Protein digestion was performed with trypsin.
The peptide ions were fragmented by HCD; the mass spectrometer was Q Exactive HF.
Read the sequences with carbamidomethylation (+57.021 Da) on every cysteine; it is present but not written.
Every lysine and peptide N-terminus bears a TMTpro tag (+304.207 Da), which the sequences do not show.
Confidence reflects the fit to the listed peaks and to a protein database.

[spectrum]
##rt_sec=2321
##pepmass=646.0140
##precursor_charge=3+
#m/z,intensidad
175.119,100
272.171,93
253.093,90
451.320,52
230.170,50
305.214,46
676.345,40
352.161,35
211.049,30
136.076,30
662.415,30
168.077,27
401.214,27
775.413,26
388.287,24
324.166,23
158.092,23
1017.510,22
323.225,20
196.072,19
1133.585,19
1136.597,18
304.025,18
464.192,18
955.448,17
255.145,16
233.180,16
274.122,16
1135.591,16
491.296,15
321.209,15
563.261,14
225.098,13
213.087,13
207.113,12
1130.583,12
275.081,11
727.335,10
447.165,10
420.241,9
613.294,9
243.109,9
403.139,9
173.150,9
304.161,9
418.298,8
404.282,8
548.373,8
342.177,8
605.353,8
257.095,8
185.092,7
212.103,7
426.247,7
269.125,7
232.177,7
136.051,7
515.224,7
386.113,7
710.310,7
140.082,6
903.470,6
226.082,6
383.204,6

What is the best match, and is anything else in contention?
EKDVENPDEPR
Estimated confidence: 0.99
Could also be: none

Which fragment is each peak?
y1-NH3	158.092
y1	175.119
y2-NH3	255.145
y2	272.171
cleaved tag	305.214
y3-H2O	383.204
y3	401.214
b3²⁺	491.296
b5²⁺	605.353
y5	613.294
y6-NH3	710.310
y6	727.335
y8	955.448